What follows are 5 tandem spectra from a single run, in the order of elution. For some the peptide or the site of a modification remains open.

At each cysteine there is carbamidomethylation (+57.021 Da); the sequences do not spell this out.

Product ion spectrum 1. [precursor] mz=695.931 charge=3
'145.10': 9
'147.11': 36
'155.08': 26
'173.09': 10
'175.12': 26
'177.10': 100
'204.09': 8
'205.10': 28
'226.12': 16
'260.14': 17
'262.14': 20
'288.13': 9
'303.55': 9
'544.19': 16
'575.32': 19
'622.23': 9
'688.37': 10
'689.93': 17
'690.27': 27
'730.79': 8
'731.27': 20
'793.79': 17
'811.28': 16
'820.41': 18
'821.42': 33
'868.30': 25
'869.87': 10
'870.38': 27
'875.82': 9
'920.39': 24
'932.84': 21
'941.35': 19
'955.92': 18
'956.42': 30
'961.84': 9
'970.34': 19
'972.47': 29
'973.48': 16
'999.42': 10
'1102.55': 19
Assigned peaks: 147.11 [y1], 262.14 [y2], 941.35 [y15^2], 205.10 [b2], 544.19 [b9^2], 970.34 [b16^2], 875.82 [y14-17^2], 932.84 [y15-17^2], 961.84 [b16-17^2], 177.10 [a2], 689.93 [precursor-18^3], 690.27 [precursor-18^3 isotope]
Likeliest peptide: GFNCESKPEAEETCFDK and a calcium ion in place of two protons (+37.947 Da), position not fixed by the fragments
P(correct): 35%
Other contenders: none of these - 65%

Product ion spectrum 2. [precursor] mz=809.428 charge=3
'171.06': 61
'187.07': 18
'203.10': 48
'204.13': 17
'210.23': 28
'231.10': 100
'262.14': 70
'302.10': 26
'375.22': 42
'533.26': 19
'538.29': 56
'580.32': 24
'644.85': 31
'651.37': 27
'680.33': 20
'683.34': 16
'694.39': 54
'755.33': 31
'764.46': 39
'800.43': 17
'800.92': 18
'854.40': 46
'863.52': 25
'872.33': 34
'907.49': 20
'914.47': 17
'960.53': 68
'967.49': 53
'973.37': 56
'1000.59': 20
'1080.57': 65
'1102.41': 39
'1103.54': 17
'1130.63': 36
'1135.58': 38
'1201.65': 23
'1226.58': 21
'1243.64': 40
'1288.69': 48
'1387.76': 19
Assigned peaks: nothing assigned
Likeliest peptide: not identified

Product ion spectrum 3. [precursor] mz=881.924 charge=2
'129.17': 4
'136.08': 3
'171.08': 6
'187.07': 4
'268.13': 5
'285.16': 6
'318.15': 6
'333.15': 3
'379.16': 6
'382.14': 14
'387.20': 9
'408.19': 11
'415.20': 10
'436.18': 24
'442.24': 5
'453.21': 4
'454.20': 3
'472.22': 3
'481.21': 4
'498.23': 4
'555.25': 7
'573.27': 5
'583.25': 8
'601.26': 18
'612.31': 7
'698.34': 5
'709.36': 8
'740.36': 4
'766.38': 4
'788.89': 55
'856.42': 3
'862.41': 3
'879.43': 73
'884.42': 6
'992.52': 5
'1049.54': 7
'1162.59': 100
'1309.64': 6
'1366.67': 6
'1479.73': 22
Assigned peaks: 442.24 [y4], 612.31 [y6], 709.36 [y7], 766.38 [y8], 879.43 [y9], 992.52 [y10], 1049.54 [y11], 1162.59 [y12], 1309.64 [y13], 1366.67 [y14], 1479.73 [y15], 740.36 [y15^2], 788.89 [y16^2], 187.07 [b2], 454.20 [b5], 601.26 [b6], 884.42 [b9], 862.41 [y9-17], 379.16 [b4-18], 436.18 [b5-18], 583.25 [b6-18], 573.27 [a6], 856.42 [a9], 171.08 [internal P(ox)G], 268.13 [internal GPP(ox)], 318.15 [internal P(ox)GF], 415.20 [internal PP(ox)GF]
Likeliest peptide: EGPP(ox)GFP(ox)GLP(ox)GPP(ox)GPP(ox)GR
P(correct): 70%
Other contenders: none of these - 30%

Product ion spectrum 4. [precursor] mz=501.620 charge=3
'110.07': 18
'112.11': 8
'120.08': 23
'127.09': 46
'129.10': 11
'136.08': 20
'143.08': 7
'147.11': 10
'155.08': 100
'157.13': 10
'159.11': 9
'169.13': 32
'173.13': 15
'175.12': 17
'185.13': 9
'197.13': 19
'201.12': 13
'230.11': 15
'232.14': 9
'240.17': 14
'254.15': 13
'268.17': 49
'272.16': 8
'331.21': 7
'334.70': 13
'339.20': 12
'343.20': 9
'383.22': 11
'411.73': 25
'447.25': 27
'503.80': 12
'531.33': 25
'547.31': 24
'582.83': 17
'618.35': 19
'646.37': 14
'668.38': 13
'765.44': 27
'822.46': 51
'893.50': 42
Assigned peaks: 175.12 [y1], 232.14 [y2], 331.21 [y3], 531.33 [y5], 668.38 [y6], 334.70 [y6^2], 765.44 [y7], 383.22 [y7^2], 822.46 [y8], 411.73 [y8^2], 893.50 [y9], 447.25 [y9^2], 503.80 [y10^2], 547.31 [y11^2], 582.83 [y12^2], 618.35 [y13^2], 155.08 [b2], 268.17 [b3], 339.20 [b4], 127.09 [a2], 240.17 [a3], 143.08 [internal AA], 157.13 [internal LA-28], 173.13 [internal SL-28], 185.13 [internal LA], 201.12 [internal SL], 230.11 [internal AAS], 254.15 [internal ASL-18], 272.16 [internal ASL], 343.20 [internal LAAS], 110.07 [imm H]
Likeliest peptide: (+26)-AGLAASLAGPHSIVGR
P(correct): 90%

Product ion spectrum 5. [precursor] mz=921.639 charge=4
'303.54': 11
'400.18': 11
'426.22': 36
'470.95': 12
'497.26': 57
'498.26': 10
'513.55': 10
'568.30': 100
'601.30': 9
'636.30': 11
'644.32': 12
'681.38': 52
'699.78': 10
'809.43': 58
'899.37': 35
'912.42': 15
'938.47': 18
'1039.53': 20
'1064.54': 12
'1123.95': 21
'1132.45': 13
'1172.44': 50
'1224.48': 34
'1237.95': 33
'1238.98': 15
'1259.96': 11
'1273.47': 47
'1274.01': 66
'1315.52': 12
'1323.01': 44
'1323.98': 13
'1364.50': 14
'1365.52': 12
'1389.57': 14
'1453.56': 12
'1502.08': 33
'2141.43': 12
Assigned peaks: 426.22 [y4], 497.26 [y5], 568.30 [y6], 681.38 [y7], 809.43 [y8], 938.47 [y9], 1039.53 [y10], 601.30 [b5], 1172.44 [b18^2], 1237.95 [b19^2], 1273.47 [b20^2], 1323.01 [b21^2], 1502.08 [b24^2], 400.18 [b7-98^2], 1315.52 [b11-98], 1224.48 [b20-98^2], 1274.01 [b21-98^2], 1364.50 [b22-18^2]
Likeliest peptide: RVTEDS(ph)EEEEEEEEEREEMAVTEQLAAGGHR
P(correct): 85%
Other contenders: none of these - 15%

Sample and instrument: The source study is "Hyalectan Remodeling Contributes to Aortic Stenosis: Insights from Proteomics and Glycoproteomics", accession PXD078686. The sample was sourced from Homo sapiens. Human aortic valve leaflets from heart transplant donors (controls) and from patients with calcific aortic valve disease, the latter split into noncalcified and calcified regions, were profiled by extracellular matrix proteomics to study hyalectan remodelling. This dataset holds the guanidine hydrochloride (core matrisome) extracts. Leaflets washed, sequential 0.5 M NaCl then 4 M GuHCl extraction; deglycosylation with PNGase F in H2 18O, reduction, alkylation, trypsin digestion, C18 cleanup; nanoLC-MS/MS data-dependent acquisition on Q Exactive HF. The sample: material: aortic valve leaflet; extract: 4 M guanidine hydrochloride extract (core matrisome), deglycosylated. Digested with trypsin. Acquisition details: instrument Q Exactive HF, fragmentation HCD.